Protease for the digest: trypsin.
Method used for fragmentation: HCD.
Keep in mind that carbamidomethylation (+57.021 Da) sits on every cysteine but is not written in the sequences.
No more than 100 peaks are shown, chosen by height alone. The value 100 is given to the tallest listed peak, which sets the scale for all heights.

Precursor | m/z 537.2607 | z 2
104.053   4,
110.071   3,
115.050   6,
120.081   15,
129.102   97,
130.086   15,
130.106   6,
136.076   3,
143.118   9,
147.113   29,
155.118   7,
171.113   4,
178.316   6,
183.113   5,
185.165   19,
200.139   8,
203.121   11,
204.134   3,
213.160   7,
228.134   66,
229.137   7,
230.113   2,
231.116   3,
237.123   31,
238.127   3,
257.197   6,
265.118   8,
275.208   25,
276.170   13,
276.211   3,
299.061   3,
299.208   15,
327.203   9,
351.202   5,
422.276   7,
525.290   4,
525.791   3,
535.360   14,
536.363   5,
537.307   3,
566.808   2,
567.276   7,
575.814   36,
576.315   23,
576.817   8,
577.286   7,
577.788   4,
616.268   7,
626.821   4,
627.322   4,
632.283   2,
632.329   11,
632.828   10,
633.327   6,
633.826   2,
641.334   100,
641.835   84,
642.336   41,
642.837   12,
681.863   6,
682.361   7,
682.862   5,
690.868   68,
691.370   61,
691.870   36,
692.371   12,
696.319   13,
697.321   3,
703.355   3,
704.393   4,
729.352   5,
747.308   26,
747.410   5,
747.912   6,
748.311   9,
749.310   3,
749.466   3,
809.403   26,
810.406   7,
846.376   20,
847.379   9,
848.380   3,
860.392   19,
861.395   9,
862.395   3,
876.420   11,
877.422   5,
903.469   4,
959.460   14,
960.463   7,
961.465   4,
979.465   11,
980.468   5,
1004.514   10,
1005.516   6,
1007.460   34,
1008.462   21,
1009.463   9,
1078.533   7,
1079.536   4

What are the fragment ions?
147.113 (y1) | 204.134 (y2) | 351.202 (y3) | 567.276 (y5) | 696.319 (y6) | 809.403 (y7) | 265.118 (b2) | 129.102 (y1-H2O) | 130.086 (y1-NH3) | 237.123 (a2) | 120.081 (imm F) | 136.076 (imm Y) | 130.106 (y1-H2O iso1) | 238.127 (a2 iso1) | 697.321 (y6 iso1) | 810.406 (y7 iso1)

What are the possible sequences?
TYIESEFGK 0.99

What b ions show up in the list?
b2.

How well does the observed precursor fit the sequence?
The m/z should be 537.2611 in theory, so the error is -0.8 ppm.

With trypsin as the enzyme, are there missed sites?
No missed sites.

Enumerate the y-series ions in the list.
y1, y2, y3, y5, y6 and y7.